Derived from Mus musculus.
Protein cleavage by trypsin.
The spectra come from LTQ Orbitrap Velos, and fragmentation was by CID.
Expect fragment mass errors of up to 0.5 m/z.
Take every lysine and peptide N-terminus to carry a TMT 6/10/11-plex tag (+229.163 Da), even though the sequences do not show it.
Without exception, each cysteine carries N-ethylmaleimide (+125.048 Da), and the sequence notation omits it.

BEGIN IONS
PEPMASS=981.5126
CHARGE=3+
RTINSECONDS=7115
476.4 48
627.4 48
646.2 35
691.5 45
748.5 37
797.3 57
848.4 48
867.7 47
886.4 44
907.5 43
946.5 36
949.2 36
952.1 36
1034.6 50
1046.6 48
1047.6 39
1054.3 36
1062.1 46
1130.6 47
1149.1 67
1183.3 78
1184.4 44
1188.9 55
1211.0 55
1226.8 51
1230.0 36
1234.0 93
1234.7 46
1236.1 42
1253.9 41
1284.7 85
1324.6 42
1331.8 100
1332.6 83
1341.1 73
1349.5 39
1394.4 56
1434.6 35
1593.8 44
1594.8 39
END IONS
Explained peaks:
476.4: y(4)+
646.2: y(6)+ +GL
848.4: y(8)+ +DS
1034.6: y(10)+ +DA
1349.5: y(13)+ +SDL
1324.6: b(9)+
1593.8: b(12)+ +GLV
797.3: b(12)++
1149.1: b(19)++
1234.0: b(21)++ +GL
1284.7: b(22)++ +T
1341.1: b(23)++ +L
1594.8: b(12)+ M+1
Peptide: QVQQCLQAAGLVSDLDADSGLTLSR
Confidence: 0.90
Other possibilities: -
Precursor error: +4.8 ppm | Cleavages seen: 8 of 24 | Protein: Threonine--tRNA ligase, mitochondrial (Tars2, Q3UQ84) | Organism: Mus musculus | Stretches of unproven order: Q1-A9, G10-V12, S13-L15, D16-A17, D18-S19, G20-L21, S24-R25